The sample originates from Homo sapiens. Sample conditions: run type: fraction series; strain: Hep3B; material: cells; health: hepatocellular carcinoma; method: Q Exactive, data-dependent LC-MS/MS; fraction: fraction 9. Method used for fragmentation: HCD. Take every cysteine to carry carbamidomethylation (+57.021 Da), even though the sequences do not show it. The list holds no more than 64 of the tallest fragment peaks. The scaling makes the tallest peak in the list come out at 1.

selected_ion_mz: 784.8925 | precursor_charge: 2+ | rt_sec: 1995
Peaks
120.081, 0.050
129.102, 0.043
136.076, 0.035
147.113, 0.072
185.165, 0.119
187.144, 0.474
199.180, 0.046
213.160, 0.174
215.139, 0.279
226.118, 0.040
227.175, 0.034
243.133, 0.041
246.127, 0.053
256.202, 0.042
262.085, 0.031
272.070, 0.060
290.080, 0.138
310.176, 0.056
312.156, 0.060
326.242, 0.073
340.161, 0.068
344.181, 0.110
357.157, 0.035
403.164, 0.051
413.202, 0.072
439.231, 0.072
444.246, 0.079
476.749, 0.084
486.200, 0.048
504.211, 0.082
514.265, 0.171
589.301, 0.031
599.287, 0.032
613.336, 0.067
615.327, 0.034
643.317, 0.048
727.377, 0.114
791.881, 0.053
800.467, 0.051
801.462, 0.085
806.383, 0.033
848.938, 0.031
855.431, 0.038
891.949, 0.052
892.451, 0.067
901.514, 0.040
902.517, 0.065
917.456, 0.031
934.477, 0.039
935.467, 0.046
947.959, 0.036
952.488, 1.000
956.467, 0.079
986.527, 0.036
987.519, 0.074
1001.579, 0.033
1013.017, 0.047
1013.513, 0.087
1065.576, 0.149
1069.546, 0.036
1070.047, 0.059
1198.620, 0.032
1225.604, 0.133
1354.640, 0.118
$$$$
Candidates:
#1 TLECLPQNVGFYK	high, 99%
Chemical formula: C71H109N17O21S; Error: -0.0 ppm; Share of listed intensity explained: 66%; Protein: Glucosamine 6-phosphate N-acetyltransferase (GNPNAT1, Q96EK6); Residues: 154-166; Organism: Homo sapiens
Peak assignments: imm. F (120.081); y1-H2O (129.102); imm. Y (136.076); y1 (147.113); a2 (187.144); b2 (215.139); int(PQ) (226.118); int(LE) (243.133); int(EC-CO) (262.085); int(EC-H2O) (272.070); int(EC) (290.080); y2 (310.176); int(PQN) (340.161); b3 (344.181); int(LEC) (403.164); y3-H2O (439.231); y8++ (476.749); b4-H2O (486.200); b4 (504.211); y4 (514.265); b5-H2O (599.287); y5 (613.336); int(PQNVGF) (643.317); y6 (727.377); y7 (855.431); y8-NH3 (935.467); y8 (952.488); y9 (1065.576); y10 (1225.604); y11 (1354.640)